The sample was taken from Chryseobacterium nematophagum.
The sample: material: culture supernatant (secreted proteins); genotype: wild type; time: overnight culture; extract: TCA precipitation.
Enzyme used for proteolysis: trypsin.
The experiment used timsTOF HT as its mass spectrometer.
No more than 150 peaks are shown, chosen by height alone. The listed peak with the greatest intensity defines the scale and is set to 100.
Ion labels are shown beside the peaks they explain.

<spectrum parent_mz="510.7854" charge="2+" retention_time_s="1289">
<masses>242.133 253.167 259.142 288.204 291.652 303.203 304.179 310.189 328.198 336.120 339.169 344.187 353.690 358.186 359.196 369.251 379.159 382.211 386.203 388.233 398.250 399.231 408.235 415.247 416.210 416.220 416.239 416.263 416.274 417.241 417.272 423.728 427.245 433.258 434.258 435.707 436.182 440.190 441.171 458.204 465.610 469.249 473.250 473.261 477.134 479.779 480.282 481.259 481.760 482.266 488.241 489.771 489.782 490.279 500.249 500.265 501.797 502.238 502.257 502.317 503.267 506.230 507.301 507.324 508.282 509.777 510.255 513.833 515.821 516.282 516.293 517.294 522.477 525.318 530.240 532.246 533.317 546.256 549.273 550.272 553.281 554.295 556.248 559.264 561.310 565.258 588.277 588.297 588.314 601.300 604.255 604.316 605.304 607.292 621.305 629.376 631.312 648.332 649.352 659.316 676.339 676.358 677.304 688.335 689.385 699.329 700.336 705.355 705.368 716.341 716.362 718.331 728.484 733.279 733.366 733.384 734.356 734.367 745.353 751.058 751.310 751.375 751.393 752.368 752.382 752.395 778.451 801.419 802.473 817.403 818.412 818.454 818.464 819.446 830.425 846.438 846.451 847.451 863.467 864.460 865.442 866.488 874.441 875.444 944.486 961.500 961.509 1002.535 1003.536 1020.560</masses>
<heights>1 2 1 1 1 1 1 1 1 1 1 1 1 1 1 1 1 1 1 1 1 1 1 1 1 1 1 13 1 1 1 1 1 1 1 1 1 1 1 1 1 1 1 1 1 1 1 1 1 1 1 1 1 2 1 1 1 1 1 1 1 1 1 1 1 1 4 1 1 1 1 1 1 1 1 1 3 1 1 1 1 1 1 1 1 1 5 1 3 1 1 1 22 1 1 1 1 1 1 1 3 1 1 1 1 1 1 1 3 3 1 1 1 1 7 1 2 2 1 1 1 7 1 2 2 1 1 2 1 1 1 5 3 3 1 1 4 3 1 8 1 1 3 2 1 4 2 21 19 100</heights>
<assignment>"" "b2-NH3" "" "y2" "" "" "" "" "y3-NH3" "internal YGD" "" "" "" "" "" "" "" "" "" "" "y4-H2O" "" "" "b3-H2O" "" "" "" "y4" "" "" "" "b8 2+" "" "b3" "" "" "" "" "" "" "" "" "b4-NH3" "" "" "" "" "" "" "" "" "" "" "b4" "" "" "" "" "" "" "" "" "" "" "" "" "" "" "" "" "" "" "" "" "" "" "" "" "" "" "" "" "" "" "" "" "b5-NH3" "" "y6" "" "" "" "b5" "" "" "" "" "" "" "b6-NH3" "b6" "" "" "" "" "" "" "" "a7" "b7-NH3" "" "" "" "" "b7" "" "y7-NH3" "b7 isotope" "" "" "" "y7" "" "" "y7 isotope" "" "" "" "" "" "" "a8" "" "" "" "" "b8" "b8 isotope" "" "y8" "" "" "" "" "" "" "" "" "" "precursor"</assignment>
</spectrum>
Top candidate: RIYGDAGIR - 0.99
Mods: none | Elemental formula: C44H73N15O13 | Mass error: +4.9 ppm | Explained intensity: 60% | Backbone bonds with an ion: 8 of 8 | Protein match: Phosphoribosylamine--glycine ligase (purD, A0A3M7LCL0) | Neutral mass: 1019.556 Da